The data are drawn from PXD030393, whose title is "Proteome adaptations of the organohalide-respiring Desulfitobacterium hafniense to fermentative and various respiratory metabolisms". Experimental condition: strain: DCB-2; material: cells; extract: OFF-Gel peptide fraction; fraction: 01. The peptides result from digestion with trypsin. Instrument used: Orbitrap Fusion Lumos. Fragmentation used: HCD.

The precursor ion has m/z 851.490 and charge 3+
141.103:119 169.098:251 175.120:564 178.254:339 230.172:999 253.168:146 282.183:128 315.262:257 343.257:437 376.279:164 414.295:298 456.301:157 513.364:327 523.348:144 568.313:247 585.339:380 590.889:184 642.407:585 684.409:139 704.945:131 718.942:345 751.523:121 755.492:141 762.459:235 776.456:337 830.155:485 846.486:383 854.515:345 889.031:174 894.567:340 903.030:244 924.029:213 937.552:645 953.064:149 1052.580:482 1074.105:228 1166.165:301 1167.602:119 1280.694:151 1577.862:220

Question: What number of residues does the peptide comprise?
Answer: Peptide length = 21 residues.

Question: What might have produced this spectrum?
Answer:
1. (tmt)-IAVELRPTVLDDM(ox)GLVPAIER - secure, 99%

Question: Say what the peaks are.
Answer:
- 141.103: internal-PA-CO
- 169.098: internal-PA
- 175.120: y1
- 230.172: whole tag
- 282.183: internal-PAI
- 315.262: a1
- 343.257: b1
- 414.295: b2
- 456.301: b6++
- 513.364: b3
- 568.313: y5-NH3
- 585.339: y5
- 642.407: b4
- 684.409: y6
- 718.942: b11++
- 755.492: b5
- 776.456: b12++
- 830.155: p-CH4SO+++
- 854.515: y8
- 894.567: b6-NH3
- 937.552: y9-CH4SO
- 1052.580: y10-CH4SO
- 1167.602: y11-CH4SO
- 1280.694: y12-CH4SO
- 1577.862: y15-CH4SO

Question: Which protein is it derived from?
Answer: histidine kinase (Dhaf_1231, B8G173), residues 335 to 355.

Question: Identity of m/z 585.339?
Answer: The peak at m/z 585.339 is the ion y5, which here means the last 5 residues (PAIER), charge 1+.

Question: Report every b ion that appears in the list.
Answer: b1, b2, b3, b4, b5, b6, b11 and b12.